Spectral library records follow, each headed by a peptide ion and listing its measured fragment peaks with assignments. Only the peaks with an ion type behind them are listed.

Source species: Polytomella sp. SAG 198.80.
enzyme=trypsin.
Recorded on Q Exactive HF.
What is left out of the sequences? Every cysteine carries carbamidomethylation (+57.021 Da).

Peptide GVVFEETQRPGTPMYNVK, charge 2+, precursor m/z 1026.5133
129.10 [29] (a2) | 147.11 [28] (y1) | 157.10 [27] (b2) | 246.18 [46] (y2) | 256.16 [123] (b3) | 278.11 [30] (internal YN) | 343.20 [34] (y3-NH3) | 360.22 [98] (y3) | 376.19 [24] (internal VFE) | 392.16 [28] (internal PMY)
406.16 [23] (internal FEE) | 506.20 [100] (internal PMYN) | 523.29 [89] (y4) | 532.27 [23] (b5) | 605.27 [39] (internal PMYNV) | 661.32 [32] (b6) | 696.35 [28] (y12^2+) | 734.34 [45] (y6-NH3) | 751.38 [274] (y6) | 825.39 [88] (y14^2+)
872.41 [32] (b8-H2O) | 890.42 [88] (b8) | 898.93 [135] (y15^2+) | 948.47 [76] (y16^2+) | 988.49 [143] (y9-H2O) | 1006.50 [439] (y9) | 1046.52 [999] (b9) | 1145.55 [336] (y10-NH3) | 1162.59 [120] (y10) | 1273.63 [738] (y11-NH3)
1283.64 [148] (b12-H2O) | 1290.64 [220] (y11) | 1301.64 [583] (b12) | 1374.66 [200] (y12-NH3) | 1391.70 [465] (y12) | 1501.74 [765] (a14) | 1520.74 [533] (y13) | 1529.73 [476] (b14) | 1632.75 [235] (y14-NH3) | 1649.78 [785] (y14)
1692.79 [405] (b15) | 1778.83 [484] (y15-H2O) | 1796.86 [627] (y15) | 1806.83 [429] (b16) | 1877.89 [401] (y16-H2O)
Match confidence: 99%

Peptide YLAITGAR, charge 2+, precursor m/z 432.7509
136.08 [133] (imm Y) | 157.13 [18] (internal LA-CO) | 158.09 [18] (y1-NH3) | 175.12 [61] (y1) | 185.13 [10] (internal LA) | 249.16 [155] (a2) | 277.15 [60] (b2) | 303.18 [25] (y3) | 348.19 [17] (b3) | 387.20 [40] (y4-NH3)
404.23 [108] (y4) | 517.31 [184] (y5) | 571.32 [29] (y6-NH3) | 588.35 [999] (y6) | 701.43 [194] (y7)
Match confidence: 99%